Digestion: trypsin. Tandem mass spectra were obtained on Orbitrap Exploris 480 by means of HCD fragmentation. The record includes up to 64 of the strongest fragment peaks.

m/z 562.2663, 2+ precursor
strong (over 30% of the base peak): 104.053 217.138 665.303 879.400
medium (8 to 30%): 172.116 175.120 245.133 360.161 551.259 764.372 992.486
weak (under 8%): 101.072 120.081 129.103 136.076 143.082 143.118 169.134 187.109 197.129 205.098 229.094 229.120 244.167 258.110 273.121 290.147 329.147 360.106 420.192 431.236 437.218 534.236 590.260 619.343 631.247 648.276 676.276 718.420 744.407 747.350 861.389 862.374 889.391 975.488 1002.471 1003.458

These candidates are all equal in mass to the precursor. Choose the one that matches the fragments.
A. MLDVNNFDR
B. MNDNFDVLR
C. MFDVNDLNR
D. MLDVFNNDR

Pick A, MLDVNNFDR. In terms of matched b and y ions, the counts are 10 for A, 2 for B, 2 for C and 8 for D.

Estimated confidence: 0.99
Fragment assignments:
y1: 175.120
y2: 290.147
y3: 437.218
y4: 551.259
y5: 665.303
y6: 764.372
y7: 879.400
y8: 992.486
b2: 245.133
b3: 360.161
y2-17: 273.121
y3-17: 420.192
y4-17: 534.236
y5-17: 648.276
y6-17: 747.350
y7-18: 861.389
y7-17: 862.374
a2: 217.138
internal-NN: 229.094
internal-LD: 229.120
internal-DVN: 329.147
immonium M: 104.053
immonium F: 120.081